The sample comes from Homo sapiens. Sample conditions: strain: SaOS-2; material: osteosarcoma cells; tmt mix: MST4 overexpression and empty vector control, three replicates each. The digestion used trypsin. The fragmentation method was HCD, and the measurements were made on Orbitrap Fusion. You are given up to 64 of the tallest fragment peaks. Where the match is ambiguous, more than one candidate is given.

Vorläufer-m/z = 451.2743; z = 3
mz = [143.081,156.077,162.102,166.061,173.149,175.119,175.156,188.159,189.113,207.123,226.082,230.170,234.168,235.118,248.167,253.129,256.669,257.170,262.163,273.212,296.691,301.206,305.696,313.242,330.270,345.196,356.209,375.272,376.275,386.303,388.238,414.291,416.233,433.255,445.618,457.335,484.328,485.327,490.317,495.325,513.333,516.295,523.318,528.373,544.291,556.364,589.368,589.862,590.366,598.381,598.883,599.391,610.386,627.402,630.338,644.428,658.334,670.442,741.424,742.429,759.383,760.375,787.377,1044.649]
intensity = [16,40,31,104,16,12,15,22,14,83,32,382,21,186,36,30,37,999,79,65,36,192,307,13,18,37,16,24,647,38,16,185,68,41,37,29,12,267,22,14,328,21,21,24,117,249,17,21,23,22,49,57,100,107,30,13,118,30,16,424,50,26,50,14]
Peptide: [TMT6plex]-ALAAADPHK[TMT6plex]
Estimated confidence: secure
Other possibilities: none found
PTMs: a TMT 6/10/11-plex tag on the N-terminus and a TMT 6/10/11-plex tag on K9; Formula: C55[13C]8H104N14[15N]2O16; Mass error: -1.1 ppm; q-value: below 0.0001; Protein match: Mitotic deacetylase-associated SANT domain protein (MIDEAS, Q6PJG2); Position in protein: 740-748; Taxon: Homo sapiens; Neutral mass: 1350.801 Da; Residues the ladder does not order: none
Ion assignments: int. AA = 143.081, int. PH-28 = 207.123, whole tag = 230.170, int. PH = 235.118, y(2)^2 = 257.170, a(1) = 273.212, b(1) = 301.206, y(3)^2 = 305.696, y(1) = 376.275, b(2) = 414.291, a(3) = 457.335, b(3) = 485.327, y(2)-18 = 495.325, y(2) = 513.333, a(4) = 528.373, b(4) = 556.364, y(3) = 610.386, b(5) = 627.402, b(6) = 742.429